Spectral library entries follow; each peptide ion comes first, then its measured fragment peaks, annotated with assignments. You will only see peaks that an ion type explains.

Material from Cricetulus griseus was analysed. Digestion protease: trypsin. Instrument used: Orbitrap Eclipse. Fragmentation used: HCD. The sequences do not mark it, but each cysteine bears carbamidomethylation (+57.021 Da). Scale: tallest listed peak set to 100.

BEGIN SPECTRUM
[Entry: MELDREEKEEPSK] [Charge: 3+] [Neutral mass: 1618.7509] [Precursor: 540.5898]
mz,I(rel),annotation
233.095,33,a2
234.144,5,y2
261.090,22,b2
313.189,10,y3-H2O
331.197,27,y3
414.712,7,y7-H2O++
534.590,6,precursor-H2O+++
534.923,9,precursor-H2O+++ iso1
566.285,13,y9++
623.798,16,y10++
671.338,12,y11-H2O++
671.826,14,y11-NH3++
680.339,100,y11++
735.855,22,y12-H2O++
744.860,87,y12++
903.392,5,b7
END SPECTRUM
Estimated confidence: 0.99

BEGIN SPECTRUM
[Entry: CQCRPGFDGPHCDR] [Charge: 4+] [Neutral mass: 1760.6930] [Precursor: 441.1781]
mz,I(rel),annotation
175.120,58,y1
294.119,51,y4++
342.647,27,y5++
371.158,100,y6++
428.669,25,y7++
436.928,21,precursor-NH3++++
438.530,21,y11+++
450.174,54,y3
491.875,76,y12+++
530.713,22,y9++
534.557,41,y13+++
579.240,33,y10++
587.227,50,y4
END SPECTRUM
Estimated confidence: 0.99

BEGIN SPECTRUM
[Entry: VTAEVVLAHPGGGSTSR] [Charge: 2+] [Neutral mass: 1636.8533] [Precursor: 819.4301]
mz,I(rel),annotation
173.092,2,internal TA
173.128,3,a2
175.118,4,y1
183.112,4,b2-H2O
201.086,3,internal AE
201.122,5,b2
254.149,9,b3-H2O
272.161,2,b3
300.154,5,internal AEV
302.133,6,internal TAE
328.186,2,internal EVV
373.207,4,a4
383.192,4,b4-H2O
399.224,3,internal AEVV
401.202,27,b4
428.205,5,y9++
463.726,2,y10++
472.277,7,a5
482.259,7,b5-H2O
500.269,27,b5
520.263,7,y11++
569.799,11,y12++
581.328,4,b6-H2O
599.338,14,b6
619.334,8,y13++
621.291,5,y7
683.854,5,y14++
694.409,3,b7-H2O
701.322,3,y8-NH3
712.423,9,b7
718.344,100,y8
765.446,4,b8-H2O
769.898,8,y16++
783.459,11,b8
810.427,6,precursor-H2O++
837.390,3,y9-H2O
855.403,63,y9
892.522,6,a9
920.516,20,b9
926.440,55,y10
1039.523,47,y11
1138.591,33,y12
1237.659,11,y13
1366.696,3,y14
1437.743,3,y15
END SPECTRUM
Estimated confidence: 0.99

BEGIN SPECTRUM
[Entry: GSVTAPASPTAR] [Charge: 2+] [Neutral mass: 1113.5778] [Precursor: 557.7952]
mz,I(rel),annotation
145.097,4,internal TA-CO
173.092,4,internal TA
173.128,7,internal VT-CO
175.119,6,y1
183.112,4,internal VT-H2O
201.123,6,internal VT
226.118,10,b3-H2O
244.129,2,b3
252.134,3,internal TAP-H2O
270.144,4,internal TAP
327.165,8,b4-H2O
341.186,2,y7-H2O++
345.176,5,b4
350.192,18,y7++
353.179,4,internal PASP
385.713,2,y8++
398.202,9,b5-H2O
416.214,3,b5
444.255,4,y4
520.277,3,y11-H2O++
531.285,4,y5
602.323,4,y6
682.356,2,y7-NH3
699.376,100,y7
770.412,16,y8
871.461,16,y9
END SPECTRUM
Estimated confidence: 0.99